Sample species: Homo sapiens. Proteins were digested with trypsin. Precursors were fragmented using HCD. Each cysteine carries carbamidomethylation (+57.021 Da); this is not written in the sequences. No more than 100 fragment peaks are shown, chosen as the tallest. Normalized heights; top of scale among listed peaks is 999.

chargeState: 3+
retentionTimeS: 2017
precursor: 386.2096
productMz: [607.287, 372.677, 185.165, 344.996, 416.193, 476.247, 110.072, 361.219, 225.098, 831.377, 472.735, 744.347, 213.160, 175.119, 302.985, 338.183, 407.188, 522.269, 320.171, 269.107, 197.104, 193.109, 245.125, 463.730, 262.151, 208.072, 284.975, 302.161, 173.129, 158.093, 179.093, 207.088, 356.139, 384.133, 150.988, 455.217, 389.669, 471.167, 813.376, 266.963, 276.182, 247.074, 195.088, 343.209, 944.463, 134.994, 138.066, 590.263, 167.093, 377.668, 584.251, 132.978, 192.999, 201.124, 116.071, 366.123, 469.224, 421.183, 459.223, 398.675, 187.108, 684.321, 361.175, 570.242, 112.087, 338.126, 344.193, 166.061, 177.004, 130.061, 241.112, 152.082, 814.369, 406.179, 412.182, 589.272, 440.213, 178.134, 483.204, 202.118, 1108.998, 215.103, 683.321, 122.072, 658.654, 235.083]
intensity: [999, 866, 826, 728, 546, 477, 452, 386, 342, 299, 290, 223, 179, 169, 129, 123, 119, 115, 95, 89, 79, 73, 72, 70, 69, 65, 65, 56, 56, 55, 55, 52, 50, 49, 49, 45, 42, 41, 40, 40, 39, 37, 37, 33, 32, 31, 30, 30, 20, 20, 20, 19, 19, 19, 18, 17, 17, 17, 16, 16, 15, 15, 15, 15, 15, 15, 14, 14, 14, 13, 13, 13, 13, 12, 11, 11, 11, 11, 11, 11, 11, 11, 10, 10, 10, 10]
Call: LVLSHMDVSR
Probability: 0.99
Calculated mass: 1155.6070 Da | Mass error: -0.0 ppm | Intensity explained: 80% | Cleavages seen: 9 of 9 | Residues the ladder does not order: none
Peak annotations: 110.07 = imm. H, 112.09 = imm. R-NH3, 158.09 = y1-NH3, 173.13 = int LS-CO, 175.12 = y1, 185.17 = a2, 187.11 = int VS, 197.10 = int SH-CO, 201.12 = int LS, 207.09 = int SH-H2O, 213.16 = b2, 215.10 = int DV, 225.10 = int SH, 241.11 = int HM-CO, 245.13 = y2-NH3, 247.07 = int MD, 262.15 = y2, 269.11 = int HM, 320.17 = int LSH-H2O, 338.13 = int SHM-H2O, 338.18 = int LSH, 343.21 = y3-H2O, 344.19 = y3-NH3, 356.14 = int SHM, 361.22 = y3, 372.68 = y6++, 384.13 = int HMD, 407.19 = y7-H2O++, 416.19 = y7++, 459.22 = y4-NH3, 463.73 = y8-H2O++, 469.22 = int LSHM, 471.17 = int SHMD, 472.74 = y8++, 476.25 = y4, 483.20 = int HMDV, 522.27 = y9++, 589.27 = y5-H2O, 590.26 = y5-NH3, 607.29 = y5, 744.35 = y6, 831.38 = y7, 944.46 = y8